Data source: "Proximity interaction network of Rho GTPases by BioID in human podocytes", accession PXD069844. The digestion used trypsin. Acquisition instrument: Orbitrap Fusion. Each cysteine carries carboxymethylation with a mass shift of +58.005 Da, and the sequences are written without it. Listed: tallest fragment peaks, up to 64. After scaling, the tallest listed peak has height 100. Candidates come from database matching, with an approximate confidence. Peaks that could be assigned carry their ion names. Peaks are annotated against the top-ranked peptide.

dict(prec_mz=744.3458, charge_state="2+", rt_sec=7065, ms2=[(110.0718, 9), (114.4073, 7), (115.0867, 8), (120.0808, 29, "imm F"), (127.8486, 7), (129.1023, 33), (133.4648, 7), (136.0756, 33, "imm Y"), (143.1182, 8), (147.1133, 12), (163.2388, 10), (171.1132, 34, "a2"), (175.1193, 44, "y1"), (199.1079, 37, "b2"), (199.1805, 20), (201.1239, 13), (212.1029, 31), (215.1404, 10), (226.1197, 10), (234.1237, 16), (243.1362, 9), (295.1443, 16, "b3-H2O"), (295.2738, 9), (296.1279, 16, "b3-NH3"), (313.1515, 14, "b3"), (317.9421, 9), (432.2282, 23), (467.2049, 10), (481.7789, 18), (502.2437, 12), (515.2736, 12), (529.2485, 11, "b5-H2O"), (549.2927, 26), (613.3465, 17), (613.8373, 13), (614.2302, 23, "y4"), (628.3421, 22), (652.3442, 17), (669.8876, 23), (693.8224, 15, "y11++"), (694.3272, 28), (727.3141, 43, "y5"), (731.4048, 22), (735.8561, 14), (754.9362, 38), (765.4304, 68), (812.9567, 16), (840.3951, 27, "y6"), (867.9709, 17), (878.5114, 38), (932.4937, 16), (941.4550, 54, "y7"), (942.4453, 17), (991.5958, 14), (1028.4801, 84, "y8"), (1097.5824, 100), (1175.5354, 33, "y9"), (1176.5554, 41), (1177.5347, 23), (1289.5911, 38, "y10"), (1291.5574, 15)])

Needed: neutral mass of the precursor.
1486.677 Da, calculated as (m/z − 1.00728) × 2.

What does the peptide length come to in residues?
A total of 12 residues.

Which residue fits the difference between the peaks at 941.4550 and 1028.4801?
Peak-to-peak difference 87.0251; matches serine (S), residue mass 87.0320.

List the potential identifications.
TPNFSTLLCYDR
Assignment confidence: firm, 99%

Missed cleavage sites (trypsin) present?
Zero.

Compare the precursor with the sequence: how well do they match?
Since the calculated m/z is 744.3454, the error works out to +0.5 ppm.

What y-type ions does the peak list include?
y1, y4, y5, y6, y7, y8, y9, y10 and y11.